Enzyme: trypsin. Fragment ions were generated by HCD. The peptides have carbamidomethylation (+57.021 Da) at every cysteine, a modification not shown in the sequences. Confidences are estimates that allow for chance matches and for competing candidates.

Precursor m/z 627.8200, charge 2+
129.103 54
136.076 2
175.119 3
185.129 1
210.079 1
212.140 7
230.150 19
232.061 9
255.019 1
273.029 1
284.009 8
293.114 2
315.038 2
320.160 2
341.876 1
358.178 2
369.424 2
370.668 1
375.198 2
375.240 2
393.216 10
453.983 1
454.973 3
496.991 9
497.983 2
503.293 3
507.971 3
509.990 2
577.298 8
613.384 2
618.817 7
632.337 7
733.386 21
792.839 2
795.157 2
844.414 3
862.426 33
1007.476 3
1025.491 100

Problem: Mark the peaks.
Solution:
| m/z | ion |
|---|---|
| 175.12 | y(1) +R |
| 375.24 | y(3) +SL |
| 503.29 | y(4) +Q |
| 632.34 | y(5) +E |
| 733.39 | y(6) +T |
| 862.43 | y(7) +Q[Deamidated] |
| 1025.49 | y(8) +Y |
| 577.30 | y(9)^2 +K |
| 230.15 | b(2) +TK |
| 393.22 | b(3) +Y |
| 844.41 | y(7)-H2O |
| 1007.48 | y(8)-H2O |
| 212.14 | b(2)-H2O |
| 375.20 | b(3)-H2O |
| 618.82 | precursor-H2O^2 |
| 293.11 | int YQ[Deamidated] |
| 136.08 | imm Y |

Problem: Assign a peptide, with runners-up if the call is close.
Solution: TKYQ[Deamidated]TEQSLR - 99%

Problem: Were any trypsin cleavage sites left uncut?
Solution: 1 in total, after K2.